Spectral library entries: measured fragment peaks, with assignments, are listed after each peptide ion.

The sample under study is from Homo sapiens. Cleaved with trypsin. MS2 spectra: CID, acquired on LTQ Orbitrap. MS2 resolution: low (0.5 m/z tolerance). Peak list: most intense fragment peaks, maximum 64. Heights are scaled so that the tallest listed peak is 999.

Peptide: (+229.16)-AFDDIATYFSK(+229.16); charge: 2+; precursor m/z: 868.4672
273.2 27 a1
301.1 92 b1
376.1 109 y1
420.3 27 a2
448.2 85 b2
463.2 160 y2
465.1 31
563.2 668 b3
564.3 72 b3 M+1
581.2 47
610.3 252 y3
611.3 40 y3 M+1
677.0 22
678.2 999 b4
679.4 137 b4 M+1
773.3 164 y4 or b5-H2O
774.2 35
789.5 65
790.2 33
791.2 287 b5
792.1 86 b5 M+1
810.9 47
834.3 33 a6
837.8 21
846.4 66
850.3 38
853.4 29
856.8 21
859.4 187 precursor-H2O++
862.4 56 b6
874.4 98 y5
875.3 21 y5 M+1
919.3 24
927.3 30
945.7 642 y6
963.4 106 b7
1040.5 29 y7-H2O
1058.7 907 y7
1060.4 42
1080.6 21
1098.5 25 a8
1108.5 111 b8-H2O
1109.6 35 b8-H2O M+1
1126.6 112 b8
1155.6 39 y8-H2O
1156.5 46 y8-NH3
1172.8 22
1173.6 672 y8
1174.6 137 y8 M+1
1175.5 41
1270.6 22 y9-H2O
1271.9 21
1273.5 112 b9
1274.6 25 b9 M+1
1288.5 166 y9
1289.5 21 y9 M+1
1360.6 59 b10
1435.7 124 y10
1436.6 37 y10 M+1
1506.6 77
1560.8 63
1577.7 295
1578.7 315
1579.8 79
Confidence in the match: 99%

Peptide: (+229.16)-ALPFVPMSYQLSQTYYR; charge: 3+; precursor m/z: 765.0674
338.1 181 y2
376.3 34
414.1 82 b2
428.0 64
501.2 215 y3
502.3 40 y3 M+1
528.1 39
536.7 49 b8++
602.2 350 y4
603.3 72 y4 M+1
607.3 175
608.2 43
609.2 87
609.8 123 b9-H2O++ or b9-NH3++
652.5 34
658.1 92
673.6 46
682.2 85 b10++
706.5 33
708.7 34
712.3 86
720.4 85 y11++
723.2 44
725.1 35
730.2 166 y5
732.3 110
733.1 65
739.0 999 b11++
743.9 48
751.1 52
752.9 136
753.5 161
754.7 42
756.1 74
757.6 749 b5
782.3 87 b12++
783.0 53
799.3 152 y6-H2O
800.4 74 y6-H2O M+1
817.4 328 y6
818.5 104
837.8 48
843.8 33
846.6 39 b13++
853.7 33
888.0 114 b14-H2O++
896.9 317 b14++
897.6 176
898.3 34
912.4 36 y7-H2O
930.4 192 y7
931.3 40 y7 M+1
935.4 53
936.3 45
969.6 638 b15-H2O++
978.5 106 b15++
979.8 33
985.5 40 b7
1051.3 99
1058.5 61 y8
1059.8 216 b16++
1060.8 43
1235.6 38 b9
1308.6 35 y10
Confidence in the match: 99%

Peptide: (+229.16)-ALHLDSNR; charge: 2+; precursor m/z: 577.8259
176.2 57
230.3 275
231.4 29
273.2 95 a1
301.2 229 b1
302.3 18
359.2 54 y3-NH3
376.2 923 y3
377.0 43
388.2 173
491.5 218
495.6 32
498.7 21
499.8 29
507.3 45
509.0 25
513.5 31
517.3 31
522.2 35
535.2 128
536.3 44
541.1 29
545.4 86
552.2 54
553.3 48
559.7 73
560.8 64
561.5 39
562.7 21
563.8 43
566.1 26
568.1 25
568.8 156 precursor-H2O++
569.5 26
572.0 24
600.0 21
604.6 30
620.2 71
621.4 19
646.1 26
664.3 173 b4
665.0 19
682.3 46
711.8 54
767.2 142
768.1 30
779.5 999 b5
797.4 99
799.8 24
824.5 38
836.4 29 y7-H2O
854.5 202 y7
855.8 74
925.4 99
926.2 39
979.4 107
980.4 42
996.4 427
997.4 517
998.5 161
999.2 55
1000.8 40
1001.5 31
1025.0 20
Confidence in the match: 90%

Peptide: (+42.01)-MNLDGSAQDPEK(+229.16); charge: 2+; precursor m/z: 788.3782
288.0 26 b2
333.1 17
343.1 27
359.2 24 y1-NH3
376.1 118 y1
401.2 90 b3
444.4 18
473.2 19
516.2 146 b4
544.2 28
573.1 149 b5
574.2 41 b5 M+1
585.1 37
602.3 999 y3
632.3 36
640.6 22
642.2 62 b6-H2O
644.8 68 y10++
645.7 17
660.1 226 b6
673.2 53
683.9 25
686.2 47
687.3 37
692.5 63
693.2 42
695.0 45
701.9 186 y11++
709.4 24
712.3 30
713.4 604 b7-H2O
715.0 21
716.5 45
717.3 659 y4
718.4 37 y4 M+1
719.9 17
731.2 206 b7
739.6 19
756.3 29
770.4 66
773.2 18
779.4 249 precursor-H2O++
801.2 47
827.6 23
841.4 19
842.7 19
845.3 426 y5
846.4 36 y5 M+1
859.1 75 b8
860.0 39 b8 M+1
916.5 304 y6
946.3 47
956.3 71 b9-H2O
957.2 40
974.4 337 b9
975.6 30 b9 M+1
1003.4 43 y7
1060.5 189 y8
1061.3 35 y8 M+1
1157.6 39 y9-H2O
1175.5 90 y9
1183.1 32
1200.3 45 b11
1201.4 20 b11 M+1
Confidence in the match: 99%

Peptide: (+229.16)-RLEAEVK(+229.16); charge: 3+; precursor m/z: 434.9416
183.1 17
193.7 39 b1++
201.0 20
230.1 72
236.3 15
250.2 12
285.0 22
300.7 94
301.4 14
314.8 214 b3++
317.1 19
318.2 12
336.3 40
341.6 24
350.4 46 b4++
359.1 19
375.4 16
376.3 308 y1
377.3 32 y1 M+1
382.5 11
386.3 11
400.9 82
406.3 13
414.1 18
414.8 233 b5++
420.0 12
420.9 13
423.8 14
426.2 12
429.0 61 precursor-H2O+++
450.3 22 y6-H2O++
464.4 39 b6++
473.4 172
475.2 295 y2
476.3 52 y2 M+1
482.3 33 b2-NH3
537.5 62
555.4 12
564.4 112
573.2 999
574.8 15
586.5 51
587.5 45
604.2 69 y3
605.3 14 y3 M+1
610.4 14
611.3 86 b3-NH3
612.4 20 b3-NH3 M+1
628.2 15
675.5 105 y4
682.3 55 b4-NH3
683.3 16 b4-NH3 M+1
811.3 65
812.4 17
828.3 25 b5
829.3 13 b5 M+1
927.4 12
Confidence in the match: 99%